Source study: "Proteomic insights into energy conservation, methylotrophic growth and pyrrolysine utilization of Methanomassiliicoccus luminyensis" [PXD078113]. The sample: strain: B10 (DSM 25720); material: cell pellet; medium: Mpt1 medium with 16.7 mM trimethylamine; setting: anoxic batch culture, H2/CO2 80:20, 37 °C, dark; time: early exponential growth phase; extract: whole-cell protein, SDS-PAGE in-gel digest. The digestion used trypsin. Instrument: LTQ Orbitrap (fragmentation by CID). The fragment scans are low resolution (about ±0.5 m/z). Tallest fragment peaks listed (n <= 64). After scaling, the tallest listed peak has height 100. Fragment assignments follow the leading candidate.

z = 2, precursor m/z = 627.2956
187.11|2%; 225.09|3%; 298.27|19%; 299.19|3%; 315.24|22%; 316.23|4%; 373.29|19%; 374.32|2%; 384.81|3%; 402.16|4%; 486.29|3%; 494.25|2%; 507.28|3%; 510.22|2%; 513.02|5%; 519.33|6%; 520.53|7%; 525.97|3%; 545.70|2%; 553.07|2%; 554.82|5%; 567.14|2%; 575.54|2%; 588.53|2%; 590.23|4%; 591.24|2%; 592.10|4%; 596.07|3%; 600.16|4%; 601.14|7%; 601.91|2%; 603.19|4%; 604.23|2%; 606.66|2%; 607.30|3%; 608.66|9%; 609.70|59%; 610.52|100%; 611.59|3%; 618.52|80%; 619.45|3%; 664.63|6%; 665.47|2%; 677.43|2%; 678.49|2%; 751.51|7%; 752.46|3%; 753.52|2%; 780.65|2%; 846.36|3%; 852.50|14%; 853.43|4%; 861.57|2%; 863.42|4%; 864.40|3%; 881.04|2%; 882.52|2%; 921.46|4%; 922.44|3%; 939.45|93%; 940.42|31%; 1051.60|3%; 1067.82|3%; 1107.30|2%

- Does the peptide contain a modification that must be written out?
  No modifications to list.

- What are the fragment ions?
  y9 at 939.45, p-H2O++ at 618.52, y9 isotope at 940.42, b2 at 315.24, b2-NH3 at 298.27, y3 at 373.29, y8 at 852.50, y7 at 751.51, y4 at 520.53, y9-H2O at 921.46, b8-H2O at 863.42, b3 at 402.16, y7 isotope at 752.46, y5 at 607.30, b4-NH3 at 486.29

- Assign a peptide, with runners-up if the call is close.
    WQSTSGSFPEK, probability 99%